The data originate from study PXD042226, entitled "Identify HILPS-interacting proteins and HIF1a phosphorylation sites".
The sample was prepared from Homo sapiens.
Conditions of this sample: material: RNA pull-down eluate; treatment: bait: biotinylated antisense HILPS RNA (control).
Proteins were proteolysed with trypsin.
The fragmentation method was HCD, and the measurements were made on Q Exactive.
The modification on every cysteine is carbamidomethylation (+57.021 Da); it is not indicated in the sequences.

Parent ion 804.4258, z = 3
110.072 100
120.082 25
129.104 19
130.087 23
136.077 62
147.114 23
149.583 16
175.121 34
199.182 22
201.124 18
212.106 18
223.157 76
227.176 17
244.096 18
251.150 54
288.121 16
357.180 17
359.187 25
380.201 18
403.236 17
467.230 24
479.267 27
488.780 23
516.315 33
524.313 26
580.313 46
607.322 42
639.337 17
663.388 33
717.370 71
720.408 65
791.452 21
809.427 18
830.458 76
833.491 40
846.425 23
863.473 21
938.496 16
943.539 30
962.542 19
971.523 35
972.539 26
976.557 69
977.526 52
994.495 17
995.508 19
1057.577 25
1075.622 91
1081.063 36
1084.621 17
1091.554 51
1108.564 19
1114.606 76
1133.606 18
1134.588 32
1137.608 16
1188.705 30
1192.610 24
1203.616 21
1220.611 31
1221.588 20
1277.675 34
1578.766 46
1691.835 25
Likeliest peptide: HIEVQILGDQ[Deamidated]YGNILHLYER - highly likely, 95%
Chemical formula: C109H167N29O33
Bonds covered: 16 of 19
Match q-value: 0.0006
Residues the ladder does not order: G8-Q10, Y18-E19
Fragment matches:
110.072 100 Imm-H
120.082 25 unassigned
129.104 19 unassigned
130.087 23 unassigned
136.077 62 Imm-Y
147.114 23 unassigned
149.583 16 unassigned
175.121 34 y1
199.182 22 int IL-CO
201.124 18 unassigned
212.106 18 unassigned
223.157 76 a2
227.176 17 int IL
244.096 18 unassigned
251.150 54 b2
288.121 16 unassigned
357.180 17 int EVQ
359.187 25 y5++
380.201 18 b3
403.236 17 unassigned
467.230 24 y3
479.267 27 b4
488.780 23 unassigned
516.315 33 unassigned
524.313 26 unassigned
580.313 46 y4
607.322 42 b5
639.337 17 y10++
663.388 33 unassigned
717.370 71 y5
720.408 65 b6
791.452 21 unassigned
809.427 18 unassigned
830.458 76 y6
833.491 40 b7
846.425 23 y14++
863.473 21 unassigned
938.496 16 unassigned
943.539 30 y7
962.542 19 unassigned
971.523 35 unassigned
972.539 26 unassigned
976.557 69 unassigned
977.526 52 unassigned
994.495 17 unassigned
995.508 19 unassigned
1057.577 25 y8
1075.622 91 unassigned
1081.063 36 y18++
1084.621 17 unassigned
1091.554 51 unassigned
1108.564 19 unassigned
1114.606 76 y9
1133.606 18 unassigned
1134.588 32 b10
1137.608 16 y19++
1188.705 30 unassigned
1192.610 24 unassigned
1203.616 21 unassigned
1220.611 31 unassigned
1221.588 20 unassigned
1277.675 34 y10
1578.766 46 y13
1691.835 25 y14